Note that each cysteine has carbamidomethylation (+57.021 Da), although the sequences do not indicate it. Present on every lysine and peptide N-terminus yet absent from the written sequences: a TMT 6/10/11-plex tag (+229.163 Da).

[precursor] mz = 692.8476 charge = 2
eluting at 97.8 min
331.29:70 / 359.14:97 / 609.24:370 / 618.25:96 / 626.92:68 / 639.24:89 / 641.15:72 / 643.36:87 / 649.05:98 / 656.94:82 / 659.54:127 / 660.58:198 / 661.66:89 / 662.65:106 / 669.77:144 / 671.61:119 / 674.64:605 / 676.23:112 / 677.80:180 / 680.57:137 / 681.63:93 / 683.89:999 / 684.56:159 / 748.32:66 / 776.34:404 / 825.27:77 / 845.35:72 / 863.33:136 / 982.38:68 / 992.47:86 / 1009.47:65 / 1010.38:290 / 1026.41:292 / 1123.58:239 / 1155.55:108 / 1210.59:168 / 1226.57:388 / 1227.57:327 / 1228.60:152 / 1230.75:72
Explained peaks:
y5: 609.24
y7 +SE: 825.27
y9 +NS: 1026.41
b1 +E: 359.14
b5: 776.34
b6 +S: 863.33
b7 +F: 1010.38
b8 +I: 1123.58
b9 +S: 1210.59
y9-NH3: 1009.47
b6-H2O: 845.35
b7-H2O: 992.47
a1: 331.29
a5: 748.32
a7: 982.38
p-H2O++: 683.89
Sequence: ENSSESFISR - 99%
Share of listed intensity explained: 49%

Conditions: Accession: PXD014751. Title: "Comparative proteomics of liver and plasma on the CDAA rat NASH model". Sample origin: Rattus norvegicus. Sample details: strain: Han Wistar (RjHan:WI); time: 12 weeks on diet; diet: CDAA and CSAA animals mixed in one TMT plex. The digestion used trypsin. Instrument = Orbitrap Fusion Lumos; fragmentation = CID. Low-resolution MS/MS; allow 0.5 m/z on fragment masses.